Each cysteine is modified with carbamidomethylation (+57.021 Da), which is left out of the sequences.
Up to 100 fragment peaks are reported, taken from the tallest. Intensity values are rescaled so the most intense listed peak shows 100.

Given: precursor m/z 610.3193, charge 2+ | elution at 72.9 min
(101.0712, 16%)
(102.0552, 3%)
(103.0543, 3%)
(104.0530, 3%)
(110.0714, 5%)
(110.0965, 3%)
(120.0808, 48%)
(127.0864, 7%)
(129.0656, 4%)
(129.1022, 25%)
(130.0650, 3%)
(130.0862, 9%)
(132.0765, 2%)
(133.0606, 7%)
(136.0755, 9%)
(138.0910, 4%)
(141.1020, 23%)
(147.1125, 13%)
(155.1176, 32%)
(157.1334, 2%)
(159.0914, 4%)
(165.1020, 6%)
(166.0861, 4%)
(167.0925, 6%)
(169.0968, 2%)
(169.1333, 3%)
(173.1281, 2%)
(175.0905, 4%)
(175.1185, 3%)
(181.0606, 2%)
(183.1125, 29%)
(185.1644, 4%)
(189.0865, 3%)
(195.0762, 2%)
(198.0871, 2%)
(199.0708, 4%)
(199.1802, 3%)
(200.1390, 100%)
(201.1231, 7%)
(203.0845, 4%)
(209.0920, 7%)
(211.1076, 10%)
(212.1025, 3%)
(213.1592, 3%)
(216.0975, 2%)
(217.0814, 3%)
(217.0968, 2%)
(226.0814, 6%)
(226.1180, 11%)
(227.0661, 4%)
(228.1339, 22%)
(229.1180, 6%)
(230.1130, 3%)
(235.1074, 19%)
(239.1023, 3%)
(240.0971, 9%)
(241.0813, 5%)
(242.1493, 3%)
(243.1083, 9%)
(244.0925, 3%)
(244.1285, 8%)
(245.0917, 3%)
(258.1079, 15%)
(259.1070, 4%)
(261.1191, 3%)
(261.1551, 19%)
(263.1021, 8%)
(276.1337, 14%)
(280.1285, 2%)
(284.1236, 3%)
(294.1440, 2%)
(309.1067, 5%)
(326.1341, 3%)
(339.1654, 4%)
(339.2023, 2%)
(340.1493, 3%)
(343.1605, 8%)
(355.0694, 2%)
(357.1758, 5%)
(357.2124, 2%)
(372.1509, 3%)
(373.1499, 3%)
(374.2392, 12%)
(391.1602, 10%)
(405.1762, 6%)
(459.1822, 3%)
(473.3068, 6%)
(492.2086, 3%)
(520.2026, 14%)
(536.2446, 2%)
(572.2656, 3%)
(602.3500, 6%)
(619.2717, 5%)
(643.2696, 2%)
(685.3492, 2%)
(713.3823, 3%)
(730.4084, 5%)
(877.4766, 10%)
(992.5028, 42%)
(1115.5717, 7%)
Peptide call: NIDFQEVLNK
Posterior probability: 99%
Modifications: none
Monoisotopic mass: 1218.6245 Da
Share of listed intensity explained: 61%
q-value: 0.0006
Peaks accounted for: 147.1125 y1 | 261.1551 y2 | 374.2392 y3 | 473.3068 y4 | 602.3500 y5 | 730.4084 y6 | 877.4766 y7 | 992.5028 y8 | 228.1339 b2 | 343.1605 b3 | 129.1022 y1-H2O | 130.0862 y1-NH3 | 244.1285 y2-NH3 | 357.2124 y3-NH3 | 713.3823 y6-NH3 | 211.1076 b2-NH3 | 326.1341 b3-NH3 | 200.1390 a2 | 185.1644 internal-VL-CO | 201.1231 internal-ID-CO | 213.1592 internal-VL | 229.1180 internal-ID | 230.1130 internal-QE-CO | 235.1074 internal-DF-CO | 240.0971 internal-QE-H2O | 258.1079 internal-QE | 263.1021 internal-DF | 276.1337 internal-FQ | 339.1654 internal-QEV-H2O | 357.1758 internal-QEV | 391.1602 internal-DFQ | 405.1762 internal-FQE | 520.2026 internal-DFQE | 101.0712 Q immonium | 102.0552 E immonium | 120.0808 F immonium

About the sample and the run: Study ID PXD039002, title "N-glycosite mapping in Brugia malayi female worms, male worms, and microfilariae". Biological source: Brugia malayi. The proteins had been digested by trypsin. The mass spectrometer used was Q Exactive, with HCD as the fragmentation method.